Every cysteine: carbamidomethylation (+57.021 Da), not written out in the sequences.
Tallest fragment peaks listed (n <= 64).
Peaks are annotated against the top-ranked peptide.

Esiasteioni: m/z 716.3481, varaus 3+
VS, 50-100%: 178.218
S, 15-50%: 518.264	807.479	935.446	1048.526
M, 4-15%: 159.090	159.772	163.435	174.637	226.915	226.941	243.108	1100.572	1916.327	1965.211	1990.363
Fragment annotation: W immonium at 159.09; b2 at 243.11; y8 at 935.45; y9 at 1048.53
Peptide: NQAAEASIWQIGSGEGMK(+114.04)R, probability 0.60

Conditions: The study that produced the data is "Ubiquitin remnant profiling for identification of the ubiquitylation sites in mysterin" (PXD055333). Sample source (organism): Homo sapiens. The sample: strain: HEK293T; material: cells; genotype: mysterin wild type overexpression; extract: K-ε-GG ubiquitin remnant peptide enrichment. Enzyme: trypsin. Which instrument and fragmentation? Orbitrap Fusion Lumos and HCD.